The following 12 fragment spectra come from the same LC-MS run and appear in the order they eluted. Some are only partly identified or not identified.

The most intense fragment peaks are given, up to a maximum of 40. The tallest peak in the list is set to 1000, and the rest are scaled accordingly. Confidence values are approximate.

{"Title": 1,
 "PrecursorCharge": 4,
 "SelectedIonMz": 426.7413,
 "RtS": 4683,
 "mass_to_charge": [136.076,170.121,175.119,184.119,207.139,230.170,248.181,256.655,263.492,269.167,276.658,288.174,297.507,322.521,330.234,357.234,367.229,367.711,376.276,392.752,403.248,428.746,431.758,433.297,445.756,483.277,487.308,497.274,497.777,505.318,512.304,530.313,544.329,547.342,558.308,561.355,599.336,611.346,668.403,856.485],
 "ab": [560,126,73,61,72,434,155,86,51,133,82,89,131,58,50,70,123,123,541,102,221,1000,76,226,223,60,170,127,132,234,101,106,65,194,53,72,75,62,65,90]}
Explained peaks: 376.28: y1, 433.30: y2, 547.34: y3, 856.49: b5, 428.75: b5^2+, 497.27: b6^2+, 530.31: y3-NH3, 611.35: b3-NH3, 136.08: imm(Y), 230.17: cleaved tag, 497.78: b6^2+ isotope
Top hit: (tmt)-RQNLDHYNGK(tmt) isolated at M+1
Match probability: 0.99
Modified residues: a TMT 6/10/11-plex tag on the N-terminus and a TMT 6/10/11-plex tag on K10
Formula: C68[13C]8H121N21[15N]2O21

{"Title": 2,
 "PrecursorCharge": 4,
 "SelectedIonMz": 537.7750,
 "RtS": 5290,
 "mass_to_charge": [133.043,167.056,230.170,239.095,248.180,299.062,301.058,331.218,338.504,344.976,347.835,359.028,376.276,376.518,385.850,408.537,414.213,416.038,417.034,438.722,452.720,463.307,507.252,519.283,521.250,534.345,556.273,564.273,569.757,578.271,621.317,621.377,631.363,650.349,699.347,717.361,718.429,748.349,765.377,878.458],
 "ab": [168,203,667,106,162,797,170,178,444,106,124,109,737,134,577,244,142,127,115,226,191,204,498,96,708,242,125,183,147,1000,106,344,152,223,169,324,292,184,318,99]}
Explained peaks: 376.28: y1, 650.35: y3, 765.38: y4, 878.46: y5, 452.72: b5^2+, 521.25: b6^2+, 347.84: b6^3+, 578.27: b7^2+, 385.85: b7^3+, 519.28: y2-NH3, 748.35: y4-NH3, 569.76: b7-NH3^2+, 133.04: imm(C(cam)), 230.17: cleaved tag
Top hit: (tmt)-RC(cam)PTC(cam)HNIIDNC(cam)K(tmt) isolated at M+2
Match probability: 0.99
Modified residues: a TMT 6/10/11-plex tag on the N-terminus, carbamidomethylation on C2, carbamidomethylation on C5, carbamidomethylation on C12 and a TMT 6/10/11-plex tag on K13
Formula: C82[13C]8H150N26[15N]2O26S3

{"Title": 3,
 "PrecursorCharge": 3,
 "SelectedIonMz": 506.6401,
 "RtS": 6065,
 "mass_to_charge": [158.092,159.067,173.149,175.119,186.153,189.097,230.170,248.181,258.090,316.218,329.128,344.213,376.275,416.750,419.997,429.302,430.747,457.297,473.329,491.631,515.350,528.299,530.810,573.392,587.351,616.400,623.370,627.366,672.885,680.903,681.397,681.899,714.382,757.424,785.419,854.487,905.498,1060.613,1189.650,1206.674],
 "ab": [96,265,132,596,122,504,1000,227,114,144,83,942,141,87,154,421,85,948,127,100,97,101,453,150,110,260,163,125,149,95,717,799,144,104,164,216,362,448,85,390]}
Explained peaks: 175.12: y1, 1060.61: y7, 530.81: y7^2+, 587.35: y8^2+, 344.21: b1, 457.30: b2, 714.38: b4, 785.42: b5, 158.09: y1-NH3, 515.35: y2-NH3, 616.40: y3-NH3, 316.22: a1, 429.30: a2, 757.42: a5, 258.09: internal PC(cam), 329.13: internal PC(cam)A, 230.17: cleaved tag
Top hit: (tmt)-NIPC(cam)AVTK(tmt)R isolated at M+1
Match probability: 0.99
Modified residues: a TMT 6/10/11-plex tag on the N-terminus, carbamidomethylation on C4 and a TMT 6/10/11-plex tag on K8
Formula: C60[13C]8H119N17[15N]2O17S

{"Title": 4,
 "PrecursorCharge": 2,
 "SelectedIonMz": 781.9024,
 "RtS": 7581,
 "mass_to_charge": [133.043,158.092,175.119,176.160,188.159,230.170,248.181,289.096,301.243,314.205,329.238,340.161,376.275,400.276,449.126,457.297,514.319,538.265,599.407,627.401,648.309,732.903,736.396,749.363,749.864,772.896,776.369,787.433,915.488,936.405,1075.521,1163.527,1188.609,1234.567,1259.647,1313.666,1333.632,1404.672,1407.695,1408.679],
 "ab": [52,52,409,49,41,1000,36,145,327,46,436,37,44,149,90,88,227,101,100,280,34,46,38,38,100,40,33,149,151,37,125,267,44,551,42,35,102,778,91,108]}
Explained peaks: 175.12: y1, 648.31: y5, 776.37: y6, 936.41: y7, 1163.53: y10, 1234.57: y11, 329.24: b1, 400.28: b2, 457.30: b3, 514.32: b4, 627.40: b5, 787.43: b6, 915.49: b7, 1075.52: b8, 1188.61: b9, 1259.65: b10, 158.09: y1-NH3, 301.24: a1, 599.41: a5, 772.90: parent-H2O^2+, 289.10: internal C(cam)Q, 449.13: internal C(cam)QC(cam), 133.04: imm(C(cam)), 230.17: cleaved tag
Top hit: (tmt)-VAGGIC(cam)QC(cam)LAER
Match probability: 0.99
Modified residues: a TMT 6/10/11-plex tag on the N-terminus, carbamidomethylation on C6 and carbamidomethylation on C8
Formula: C61[13C]4H112N19[15N]O20S2

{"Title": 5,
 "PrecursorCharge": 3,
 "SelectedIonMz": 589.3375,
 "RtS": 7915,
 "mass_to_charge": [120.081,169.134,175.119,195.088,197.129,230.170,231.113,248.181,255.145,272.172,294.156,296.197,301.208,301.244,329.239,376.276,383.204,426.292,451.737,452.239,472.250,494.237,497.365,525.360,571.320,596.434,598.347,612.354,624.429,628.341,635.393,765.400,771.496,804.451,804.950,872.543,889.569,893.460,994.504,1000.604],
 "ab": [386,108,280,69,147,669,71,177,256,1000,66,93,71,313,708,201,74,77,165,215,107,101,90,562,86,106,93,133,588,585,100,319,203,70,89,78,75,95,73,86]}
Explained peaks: 175.12: y1, 272.17: y2, 472.25: y4, 571.32: y5, 628.34: y6, 765.40: y7, 383.20: y7^2+, 893.46: y8, 994.50: y9, 329.24: b1, 426.29: b2, 525.36: b3, 624.43: b4, 771.50: b5, 872.54: b6, 1000.60: b7, 255.15: y2-NH3, 301.24: a1, 497.37: a3, 596.43: a4, 169.13: internal PV-CO, 195.09: internal HG, 197.13: internal PV, 294.16: internal HGV, 296.20: internal PVV, 120.08: imm(F), 230.17: cleaved tag
Top hit: (tmt)-VPVVFTQHGVAEPR isolated at M+1
Match probability: 0.99
Modified residues: a TMT 6/10/11-plex tag on the N-terminus
Formula: C78[13C]4H130N21[15N]O21

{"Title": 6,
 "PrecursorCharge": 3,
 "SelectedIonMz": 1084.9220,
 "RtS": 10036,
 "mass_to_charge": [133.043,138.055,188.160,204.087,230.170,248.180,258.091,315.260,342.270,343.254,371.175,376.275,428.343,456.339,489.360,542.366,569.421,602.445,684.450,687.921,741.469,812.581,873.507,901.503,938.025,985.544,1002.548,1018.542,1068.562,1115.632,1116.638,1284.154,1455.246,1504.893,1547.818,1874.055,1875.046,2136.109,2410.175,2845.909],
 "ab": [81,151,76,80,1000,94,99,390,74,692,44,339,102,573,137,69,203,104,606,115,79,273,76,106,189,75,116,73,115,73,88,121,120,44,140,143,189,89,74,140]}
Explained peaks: 376.28: y1, 489.36: y2, 602.45: y3, 812.58: y5, 542.37: y7^2+, 1875.05: y13, 938.03: y13^2+, 2136.11: y15, 1068.56: y15^2+, 1284.15: y19^2+, 343.25: b1, 456.34: b2, 569.42: b3, 684.45: b4, 741.47: b5, 901.50: b6, 1002.55: b7, 1115.63: b8, 315.26: a1, 428.34: a2, 873.51: a6, 258.09: internal C(cam)P, 371.18: internal PC(cam)L, 133.04: imm(C(cam)), 230.17: cleaved tag, 1116.64: b8 isotope
Top hit: (tmt)-ILLDGC(cam)TITC(cam)PC(cam)LEYEN(deam)RPLLIK(tmt) isolated at M+2
Match probability: 0.70
Competing matches: (tmt)-ILLDGC(cam)TITC(cam)PC(cam)LEYENRPLLIK(tmt) isolated at M+3, 0.15
The extra dalton could be deamidation or an isotope peak.

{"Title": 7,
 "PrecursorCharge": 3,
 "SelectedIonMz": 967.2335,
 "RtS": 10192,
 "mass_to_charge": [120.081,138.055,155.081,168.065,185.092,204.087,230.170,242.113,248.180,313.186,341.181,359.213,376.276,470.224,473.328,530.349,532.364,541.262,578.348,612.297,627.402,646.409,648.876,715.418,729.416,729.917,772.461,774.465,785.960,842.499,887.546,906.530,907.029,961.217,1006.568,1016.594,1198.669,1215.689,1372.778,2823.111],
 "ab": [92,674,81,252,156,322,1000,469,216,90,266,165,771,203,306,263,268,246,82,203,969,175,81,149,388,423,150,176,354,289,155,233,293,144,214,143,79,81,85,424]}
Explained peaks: 376.28: y1, 532.36: y3, 646.41: y4, 774.47: y5, 887.55: y6, 1016.59: y7, 1215.69: y9, 359.21: b1, 729.42: b8^2+, 785.96: b9^2+, 842.50: b10^2+, 906.53: b11^2+, 1006.57: b13^2+, 1198.67: y9-NH3, 961.22: parent-NH3^3+, 313.19: internal IQA, 230.17: cleaved tag, 729.92: b8^2+ isotope, 907.03: b11^2+ isotope
Top hit: (tmt)-EIEELK(tmt)QELIQAEIQNGVK(tmt) isolated at M+1
Match probability: 0.98
Modified residues: a TMT 6/10/11-plex tag on the N-terminus, a TMT 6/10/11-plex tag on K6 and a TMT 6/10/11-plex tag on K19
Formula: C120[13C]12H223N28[15N]3O40

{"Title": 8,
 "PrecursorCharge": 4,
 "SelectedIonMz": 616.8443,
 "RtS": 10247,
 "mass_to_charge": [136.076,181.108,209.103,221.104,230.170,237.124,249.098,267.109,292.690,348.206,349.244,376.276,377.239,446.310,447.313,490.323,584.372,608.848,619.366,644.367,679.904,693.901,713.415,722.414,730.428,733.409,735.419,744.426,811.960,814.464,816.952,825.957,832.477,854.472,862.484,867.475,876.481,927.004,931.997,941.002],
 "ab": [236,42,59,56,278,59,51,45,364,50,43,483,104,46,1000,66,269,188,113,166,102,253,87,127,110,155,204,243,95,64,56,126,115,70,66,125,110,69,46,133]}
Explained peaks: 376.28: y1, 447.31: y2, 584.37: y3, 292.69: y3^2+, 713.42: y4, 814.46: y5, 816.95: y12^2+, 377.24: b1, 490.32: b2, 619.37: b3, 733.41: b4, 832.48: b5, 608.85: b8^2+, 644.37: b9^2+, 693.90: b10^2+, 744.43: b11^2+, 825.96: b12^2+, 876.48: b13^2+, 941.00: b14^2+, 348.21: y4-H2O^2+, 735.42: b11-H2O^2+, 867.48: b13-H2O^2+, 932.00: b14-H2O^2+, 349.24: a1, 181.11: internal HA-CO, 209.10: internal HA, 249.10: internal EH-H2O, 267.11: internal EH, 136.08: imm(Y), 230.17: cleaved tag
Top hit: (tmt)-FLENVIRDAVTYTEHAK(tmt)
Match probability: 0.99
Modified residues: a TMT 6/10/11-plex tag on the N-terminus and a TMT 6/10/11-plex tag on K17
Formula: C106[13C]8H180N26[15N]2O32

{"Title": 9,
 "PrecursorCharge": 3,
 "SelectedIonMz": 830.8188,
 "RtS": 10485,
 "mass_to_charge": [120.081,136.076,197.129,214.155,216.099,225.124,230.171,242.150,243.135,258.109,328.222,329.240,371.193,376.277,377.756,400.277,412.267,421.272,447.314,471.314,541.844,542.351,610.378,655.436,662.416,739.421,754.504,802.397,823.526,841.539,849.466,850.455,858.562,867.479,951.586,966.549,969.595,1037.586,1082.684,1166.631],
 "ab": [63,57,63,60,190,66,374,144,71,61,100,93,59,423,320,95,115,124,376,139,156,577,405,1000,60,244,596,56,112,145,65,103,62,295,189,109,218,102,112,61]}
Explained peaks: 376.28: y1, 447.31: y2, 610.38: y3, 739.42: y4, 867.48: y5, 966.55: y6, 1037.59: y7, 1166.63: y8, 329.24: b1, 400.28: b2, 471.31: b3, 542.35: b4, 655.44: b5, 754.50: b6, 841.54: b7, 969.60: b8, 1082.68: b9, 849.47: y5-H2O, 850.46: y5-NH3, 823.53: b7-H2O, 951.59: b8-H2O, 214.16: internal QI-CO, 216.10: internal SQ, 225.12: internal LE-H2O, 242.15: internal QI, 243.14: internal LE, 258.11: internal QE, 371.19: internal QLE, 136.08: imm(Y), 230.17: cleaved tag
Top hit: (tmt)-VAAALVSQIQLEAVQEYAK(tmt) isolated at M+1
Match probability: 0.99
Modified residues: a TMT 6/10/11-plex tag on the N-terminus and a TMT 6/10/11-plex tag on K19
Formula: C107[13C]8H191N25[15N]2O33

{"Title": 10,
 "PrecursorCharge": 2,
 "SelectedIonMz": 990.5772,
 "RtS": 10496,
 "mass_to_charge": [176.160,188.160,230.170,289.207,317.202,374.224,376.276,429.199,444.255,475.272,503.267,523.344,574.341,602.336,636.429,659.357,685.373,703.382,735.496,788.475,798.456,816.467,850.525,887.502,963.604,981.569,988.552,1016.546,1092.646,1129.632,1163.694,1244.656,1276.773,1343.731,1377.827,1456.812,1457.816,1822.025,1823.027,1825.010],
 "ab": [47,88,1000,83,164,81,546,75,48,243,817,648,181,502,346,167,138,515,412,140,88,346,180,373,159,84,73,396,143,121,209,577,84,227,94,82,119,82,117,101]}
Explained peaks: 376.28: y1, 523.34: y2, 636.43: y3, 735.50: y4, 850.53: y5, 963.60: y6, 1092.65: y7, 1163.69: y8, 1276.77: y9, 1377.83: y10, 317.20: b1, 374.22: b2, 503.27: b3, 602.34: b4, 703.38: b5, 816.47: b6, 887.50: b7, 1016.55: b8, 1129.63: b9, 1244.66: b10, 1343.73: b11, 1456.81: b12, 685.37: b5-H2O, 798.46: b6-H2O, 289.21: a1, 475.27: a3, 574.34: a4, 788.48: a6, 988.55: a8, 981.57: parent-NH3^2+, 429.20: internal AEID, 230.17: cleaved tag, 1457.82: b12 isotope
Top hit: (tmt)-SGEVTLAEIDVIFK(tmt) isolated at M+1
Match probability: 0.99
Modified residues: a TMT 6/10/11-plex tag on the N-terminus and a TMT 6/10/11-plex tag on K14
Formula: C85[13C]8H153N17[15N]2O27

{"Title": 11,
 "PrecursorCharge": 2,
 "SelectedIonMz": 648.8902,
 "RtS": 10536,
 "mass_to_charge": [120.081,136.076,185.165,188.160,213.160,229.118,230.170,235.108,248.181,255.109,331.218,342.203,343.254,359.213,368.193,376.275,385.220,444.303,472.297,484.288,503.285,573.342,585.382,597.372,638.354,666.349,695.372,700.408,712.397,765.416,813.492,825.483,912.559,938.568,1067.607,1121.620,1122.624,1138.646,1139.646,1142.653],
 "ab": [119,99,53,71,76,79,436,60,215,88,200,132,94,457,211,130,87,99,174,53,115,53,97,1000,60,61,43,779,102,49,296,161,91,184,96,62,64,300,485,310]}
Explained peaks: 385.22: y3, 484.29: y4, 597.37: y5, 712.40: y6, 825.48: y7, 938.57: y8, 359.21: b1, 472.30: b2, 585.38: b3, 700.41: b4, 813.49: b5, 912.56: b6, 255.11: y2-NH3, 368.19: y3-NH3, 695.37: y6-NH3, 331.22: a1, 444.30: a2, 185.17: internal LV-CO, 213.16: internal LV, 229.12: internal ID, 342.20: internal IID, 230.17: cleaved tag
Top hit: (tmt)-EIIDLVLD(-h2o)R
Match probability: 0.85
Competing matches: none of these, 0.15
Modified residues: a TMT 6/10/11-plex tag on the N-terminus and dehydration on D8
Formula: C56[13C]4H102N13[15N]O17

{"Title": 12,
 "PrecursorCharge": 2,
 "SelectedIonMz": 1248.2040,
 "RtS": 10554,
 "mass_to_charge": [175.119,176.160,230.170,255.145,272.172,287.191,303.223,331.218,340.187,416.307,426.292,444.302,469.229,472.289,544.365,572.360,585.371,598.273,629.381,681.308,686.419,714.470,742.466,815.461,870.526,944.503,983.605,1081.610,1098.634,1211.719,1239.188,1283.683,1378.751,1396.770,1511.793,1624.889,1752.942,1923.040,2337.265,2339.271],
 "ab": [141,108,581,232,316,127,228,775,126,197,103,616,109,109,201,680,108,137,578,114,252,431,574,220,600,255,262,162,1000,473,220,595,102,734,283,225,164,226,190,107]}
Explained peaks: 175.12: y1, 272.17: y2, 472.29: y4, 585.37: y5, 686.42: y6, 815.46: y7, 944.50: y8, 1283.68: y11, 1396.77: y12, 1511.79: y13, 1624.89: y14, 1752.94: y15, 1923.04: y17, 331.22: b1, 444.30: b2, 572.36: b3, 629.38: b4, 742.47: b5, 870.53: b6, 983.61: b7, 1098.63: b8, 1211.72: b9, 255.15: y2-NH3, 1378.75: y12-H2O, 426.29: b2-H2O, 1081.61: b8-NH3, 303.22: a1, 416.31: a2, 544.37: a3, 714.47: a5, 1239.19: parent-NH3^2+, 340.19: internal PLE, 469.23: internal PLEE, 598.27: internal PLEEE, 230.17: cleaved tag
Top hit: (tmt)-TLQGLQLDLPLEEETLSLPR isolated at M+1
Match probability: 0.99
Modified residues: a TMT 6/10/11-plex tag on the N-terminus
Formula: C108[13C]4H189N26[15N]O36

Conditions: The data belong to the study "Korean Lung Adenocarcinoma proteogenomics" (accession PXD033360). Sample species: Homo sapiens. Sample conditions: material: lung tissue; clinical group: never-smoker lung adenocarcinoma without EGFR or ALK alteration; extract: tryptic peptides, high-pH reversed-phase fraction, global proteome; fraction: 16. The peptides result from digestion with trypsin. MS2 spectra: HCD, acquired on Q Exactive.